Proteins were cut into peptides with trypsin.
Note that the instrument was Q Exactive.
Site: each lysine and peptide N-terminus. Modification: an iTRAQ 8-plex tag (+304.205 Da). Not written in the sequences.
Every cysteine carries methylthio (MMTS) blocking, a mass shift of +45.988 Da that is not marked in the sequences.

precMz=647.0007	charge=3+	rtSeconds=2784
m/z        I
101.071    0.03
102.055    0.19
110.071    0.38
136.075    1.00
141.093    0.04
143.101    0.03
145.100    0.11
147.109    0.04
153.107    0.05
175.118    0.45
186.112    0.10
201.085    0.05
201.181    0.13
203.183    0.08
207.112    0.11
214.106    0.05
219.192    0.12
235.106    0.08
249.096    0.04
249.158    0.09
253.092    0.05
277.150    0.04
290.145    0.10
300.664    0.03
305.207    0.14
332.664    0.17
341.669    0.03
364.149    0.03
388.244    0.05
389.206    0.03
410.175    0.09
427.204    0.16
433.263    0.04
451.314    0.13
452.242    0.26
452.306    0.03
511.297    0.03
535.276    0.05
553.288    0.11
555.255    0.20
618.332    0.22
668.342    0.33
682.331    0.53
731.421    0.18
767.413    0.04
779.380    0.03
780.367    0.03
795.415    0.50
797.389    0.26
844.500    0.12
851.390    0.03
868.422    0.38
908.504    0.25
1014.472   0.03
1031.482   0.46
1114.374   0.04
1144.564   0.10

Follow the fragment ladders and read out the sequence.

Neutral mass 1937.980 Da (precursor m/z 647.0007, 3+).

Stepping through the y ions from the C-terminus, beginning from water plus a proton (19.018):
y1 175.118: +156.100 = R
y2 290.145: +115.027 = D
y3 427.204: +137.059 = H
y4 555.255: +128.051 = Q
y5 668.342: +113.087 = L/I
y6 797.389: +129.047 = E
y7 868.422: +71.033 = A
y8 1031.482: +163.060 = Y
y9 1144.564: +113.082 = L/I
Subtract the last y ion from the whole peptide (MH+): 794.42 = a gap, not read here

b ladder, read from the N-terminal end, beginning with a proton (1.007):
b1 452.242: +451.235 = M(+15.99) with the terminal +304.21
b2 553.288: +101.046 = T
b3 682.331: +129.043 = E
b4 795.415: +113.084 = L/I
b5 908.504: +113.089 = L/I

Spectrum assigned to M(ox)TELLYAELQHDR (calc. 1937.982 Da). Note that the steps do not separate L from I.

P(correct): 99%
Fragment ions:
175.118  y1
290.145  y2
427.204  y3
214.106  y3(2+)
555.255  y4
668.342  y5
797.389  y6
868.422  y7
1031.482  y8
1144.564  y9
452.242  b1
553.288  b2
682.331  b3
795.415  b4
908.504  b5
410.175  y3-17
779.380  y6-18
780.367  y6-17
851.390  y7-17
1014.472  y8-17
535.276  b2-18
618.332  b3-64
731.421  b4-64
844.500  b5-64
201.085  int AE
207.112  int YA-28
235.106  int YA
253.092  int HD
364.149  int YAE
101.071  immonium Q
102.055  immonium E
110.071  immonium H
136.075  immonium Y